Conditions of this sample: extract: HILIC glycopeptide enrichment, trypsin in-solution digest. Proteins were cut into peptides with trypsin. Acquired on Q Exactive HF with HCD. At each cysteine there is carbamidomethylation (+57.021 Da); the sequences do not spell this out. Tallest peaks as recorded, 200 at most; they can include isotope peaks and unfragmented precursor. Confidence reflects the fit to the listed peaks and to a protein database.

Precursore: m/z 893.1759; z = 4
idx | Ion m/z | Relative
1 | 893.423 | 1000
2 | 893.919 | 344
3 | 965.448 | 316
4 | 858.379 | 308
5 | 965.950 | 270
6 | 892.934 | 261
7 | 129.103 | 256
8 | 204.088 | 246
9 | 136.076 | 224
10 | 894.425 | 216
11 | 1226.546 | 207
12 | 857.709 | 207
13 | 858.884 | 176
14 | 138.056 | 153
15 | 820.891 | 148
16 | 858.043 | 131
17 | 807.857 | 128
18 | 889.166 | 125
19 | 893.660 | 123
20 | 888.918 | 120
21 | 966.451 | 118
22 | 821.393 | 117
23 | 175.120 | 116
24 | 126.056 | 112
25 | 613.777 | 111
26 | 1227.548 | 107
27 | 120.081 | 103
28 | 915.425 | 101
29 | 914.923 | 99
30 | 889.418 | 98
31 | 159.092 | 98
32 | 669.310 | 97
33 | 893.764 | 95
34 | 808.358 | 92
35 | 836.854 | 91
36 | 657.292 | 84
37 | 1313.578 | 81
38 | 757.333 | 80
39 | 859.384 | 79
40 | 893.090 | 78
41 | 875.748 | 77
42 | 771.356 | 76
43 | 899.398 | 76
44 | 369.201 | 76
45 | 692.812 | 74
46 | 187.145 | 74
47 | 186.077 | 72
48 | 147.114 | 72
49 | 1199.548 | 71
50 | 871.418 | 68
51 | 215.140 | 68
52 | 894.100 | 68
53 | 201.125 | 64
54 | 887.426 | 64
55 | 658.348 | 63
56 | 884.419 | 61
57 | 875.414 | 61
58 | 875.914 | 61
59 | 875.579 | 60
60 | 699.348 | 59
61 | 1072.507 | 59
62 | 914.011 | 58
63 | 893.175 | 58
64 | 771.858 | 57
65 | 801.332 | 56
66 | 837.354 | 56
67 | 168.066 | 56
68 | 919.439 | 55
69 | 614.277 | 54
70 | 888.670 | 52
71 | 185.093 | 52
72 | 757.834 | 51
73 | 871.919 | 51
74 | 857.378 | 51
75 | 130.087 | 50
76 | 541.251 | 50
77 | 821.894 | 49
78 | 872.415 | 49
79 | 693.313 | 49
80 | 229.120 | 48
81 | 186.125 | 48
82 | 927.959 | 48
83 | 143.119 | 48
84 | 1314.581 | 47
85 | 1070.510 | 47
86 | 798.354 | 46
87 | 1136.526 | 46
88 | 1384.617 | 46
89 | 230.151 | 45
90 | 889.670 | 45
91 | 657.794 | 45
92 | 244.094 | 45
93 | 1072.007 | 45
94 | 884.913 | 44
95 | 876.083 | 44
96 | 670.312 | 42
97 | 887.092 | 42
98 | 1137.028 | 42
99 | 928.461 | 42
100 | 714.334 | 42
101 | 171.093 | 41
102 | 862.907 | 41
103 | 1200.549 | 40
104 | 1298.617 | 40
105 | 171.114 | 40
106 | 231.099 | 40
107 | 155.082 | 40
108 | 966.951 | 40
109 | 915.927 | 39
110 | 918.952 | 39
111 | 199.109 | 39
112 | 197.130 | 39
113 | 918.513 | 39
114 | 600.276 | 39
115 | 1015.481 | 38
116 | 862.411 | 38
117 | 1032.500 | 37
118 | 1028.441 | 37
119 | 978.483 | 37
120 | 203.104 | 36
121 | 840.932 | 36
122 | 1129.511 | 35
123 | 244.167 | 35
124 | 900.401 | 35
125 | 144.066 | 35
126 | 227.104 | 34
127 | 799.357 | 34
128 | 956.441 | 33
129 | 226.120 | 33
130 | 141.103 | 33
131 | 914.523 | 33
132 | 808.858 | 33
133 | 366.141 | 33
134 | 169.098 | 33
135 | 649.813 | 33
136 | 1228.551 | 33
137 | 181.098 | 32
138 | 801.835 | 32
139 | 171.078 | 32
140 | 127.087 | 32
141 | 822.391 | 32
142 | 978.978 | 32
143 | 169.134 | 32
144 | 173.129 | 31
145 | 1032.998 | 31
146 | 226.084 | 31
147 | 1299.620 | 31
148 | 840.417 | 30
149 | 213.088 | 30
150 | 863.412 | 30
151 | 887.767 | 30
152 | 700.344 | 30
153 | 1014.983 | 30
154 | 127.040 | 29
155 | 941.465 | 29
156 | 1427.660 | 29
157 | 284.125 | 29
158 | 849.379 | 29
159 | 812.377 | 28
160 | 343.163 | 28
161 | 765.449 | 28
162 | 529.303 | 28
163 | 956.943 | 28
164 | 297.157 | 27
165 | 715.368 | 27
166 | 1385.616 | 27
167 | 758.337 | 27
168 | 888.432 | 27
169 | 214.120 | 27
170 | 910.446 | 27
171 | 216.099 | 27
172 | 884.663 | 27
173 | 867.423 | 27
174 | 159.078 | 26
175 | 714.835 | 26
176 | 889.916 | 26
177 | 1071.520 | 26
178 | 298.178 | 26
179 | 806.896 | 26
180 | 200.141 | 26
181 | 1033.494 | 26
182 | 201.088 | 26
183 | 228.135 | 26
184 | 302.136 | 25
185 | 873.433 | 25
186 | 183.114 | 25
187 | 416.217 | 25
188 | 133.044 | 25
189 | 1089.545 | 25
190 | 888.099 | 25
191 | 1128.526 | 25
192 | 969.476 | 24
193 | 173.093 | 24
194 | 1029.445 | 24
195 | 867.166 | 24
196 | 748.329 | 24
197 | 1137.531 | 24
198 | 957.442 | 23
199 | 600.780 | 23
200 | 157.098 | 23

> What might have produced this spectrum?
TKADLEGPEEEVENVTLTTEASPTETEGAGDGHR - confident, 99%

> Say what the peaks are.
127.087 int(GP-CO) | 155.082 int(GP) | 157.098 int(SP-CO) | 159.078 int(AS) | 171.114 int(PT-CO) | 173.093 int(EA-CO) | 173.129 int(VT-CO) | 175.120 y1 | 181.098 int(PT-H2O) | 183.114 int(VT-H2O) | 185.093 int(SP) | 186.125 int(NV-CO) | 187.145 int(TL-CO) | 197.130 int(TL-H2O) | 199.109 int(PT) | 200.141 int(KA) | 201.088 int(EA) | 201.125 int(VT) | 203.104 int(TT) | 213.088 int(TE-H2O) | 214.120 int(NV) | 215.140 int(TL) | 216.099 int(EN-CO) | 226.084 int(EN-H2O) | 227.104 int(PE) | 229.120 int(DL) | 230.151 b2 | 231.099 int(TE) | 244.094 int(EN) | 284.125 int(EGP) | 302.136 int(TEA) | 343.163 int(VEN) | 369.201 y3 | 416.217 b4 | 529.303 b5 | 541.251 y5 | 600.276 b11²⁺ | 600.780 b11²⁺ M+1 | 613.777 y12²⁺ | 614.277 y12²⁺ M+1 | 649.813 b12²⁺ | 657.292 y13²⁺ | 657.794 y13²⁺ M+1 | 658.348 b6 | 669.310 y7 | 670.312 y7 M+1 | 692.812 y14²⁺ | 693.313 y14²⁺ M+1 | 714.334 b13²⁺ | 714.835 b13²⁺ M+1 | 715.368 b7 | 748.329 y15-H2O²⁺ | 757.333 y15²⁺ | 757.834 y15²⁺ M+1 | 758.337 y15²⁺ M+2 | 771.356 b14²⁺ | 771.858 b14²⁺ M+1 | 798.354 y8 | 799.357 y8 M+1 | 807.857 y16²⁺ | 808.358 y16²⁺ M+1 | 808.858 y16²⁺ M+2 | 812.377 b15-NH3²⁺ | 820.891 b15²⁺ | 821.393 b15²⁺ M+1 | 821.894 b15²⁺ M+2 | 822.391 b15²⁺ M+3 | 849.379 y17-H2O²⁺ | 858.379 y17²⁺ | 858.884 y17²⁺ M+1 | 859.384 y17²⁺ M+2 | 862.411 b16-H2O²⁺ | 862.907 b16-H2O²⁺ M+1 | 863.412 b16-H2O²⁺ M+2 | 871.418 b16²⁺ | 871.919 b16²⁺ M+1 | 872.415 b16²⁺ M+2 | 888.670 precursor-H2O⁴⁺ | 888.918 precursor-NH3⁴⁺ | 889.166 precursor-NH3⁴⁺ M+1 | 889.418 precursor-NH3⁴⁺ M+2 | 889.670 precursor-NH3⁴⁺ M+3 | 893.175 precursor⁴⁺ | 899.398 y9 | 900.401 y9 M+1 | 914.923 y18²⁺ | 915.425 y18²⁺ M+1 | 915.927 y18²⁺ M+2 | 918.952 b17-H2O²⁺ | 919.439 b17-NH3²⁺ | 927.959 b17²⁺ | 928.461 b17²⁺ M+1 | 941.465 b9 | 956.441 y19-H2O²⁺ | 956.943 y19-H2O²⁺ M+1 | 957.442 y19-H2O²⁺ M+2 | 965.448 y19²⁺ | 965.950 y19²⁺ M+1 | 966.451 y19²⁺ M+2 | 966.951 y19²⁺ M+3 | 969.476 b18-H2O²⁺ | 978.483 b18²⁺ | 978.978 b18²⁺ M+1 | 1014.983 y20²⁺ | 1015.481 y20²⁺ M+1 | 1028.441 y10 | 1029.445 y10 M+1 | 1070.510 b10 | 1071.520 b10 M+1 | 1072.007 y21²⁺ | 1072.507 y21²⁺ M+1 | 1136.526 y22²⁺ | 1137.028 y22²⁺ M+1 | 1137.531 y22²⁺ M+2 | 1199.548 b11 | 1200.549 b11 M+1 | 1226.546 y12 | 1227.548 y12 M+1 | 1228.551 y12 M+2 | 1298.617 b12 | 1299.620 b12 M+1 | 1313.578 y13 | 1314.581 y13 M+1 | 1384.617 y14 | 1385.616 y14 M+1 | 1427.660 b13

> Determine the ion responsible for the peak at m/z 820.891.
Ion: b15²⁺. m/z: 820.891. Corresponds to the first 15 residues (TKADLEGPEEEVENV), charge 2+.